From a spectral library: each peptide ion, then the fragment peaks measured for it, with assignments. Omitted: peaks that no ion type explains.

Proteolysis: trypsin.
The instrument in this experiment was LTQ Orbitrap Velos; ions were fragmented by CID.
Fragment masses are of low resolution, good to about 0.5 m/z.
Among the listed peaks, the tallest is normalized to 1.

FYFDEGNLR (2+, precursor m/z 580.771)
	283.0 : 0.327 a2
	288.2 : 0.021 y2
	311.1 : 0.194 b2
	402.2 : 0.018 y3
	425.6 : 0.049 y7^2+
	458.2 : 0.049 b3
	459.2 : 0.125 y4
	507.2 : 0.041 y8^2+
	571.6 : 0.092 precursor-H2O^2+
	588.3 : 0.079 y5
	702.3 : 0.043 b5
	703.3 : 0.252 y6
	704.3 : 0.025 y6 13C
	832.5 : 0.020 y7-H2O
	850.4 : 1.000 y7
	851.4 : 0.130 y7 13C
	1013.4 : 0.024 y8
Probability: 0.99

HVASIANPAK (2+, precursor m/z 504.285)
	209.1 : 0.166 a2
	237.0 : 0.281 b2
	290.1 : 0.074 b3-H2O
	308.2 : 0.017 b3
	315.2 : 0.070 y3
	429.2 : 0.018 y4
	490.3 : 0.032 b5-H2O
	495.1 : 0.158 precursor-H2O^2+
	693.4 : 0.099 b7
	694.5 : 0.035 b7 13C
	700.5 : 0.108 y7
	701.4 : 0.032 y7 13C
	771.5 : 1.000 y8
	772.5 : 0.321 y8 13C
	861.5 : 0.049 b9
	862.6 : 0.022 b9 13C
	870.5 : 0.127 y9
	871.5 : 0.057 y9 13C
Probability: 0.99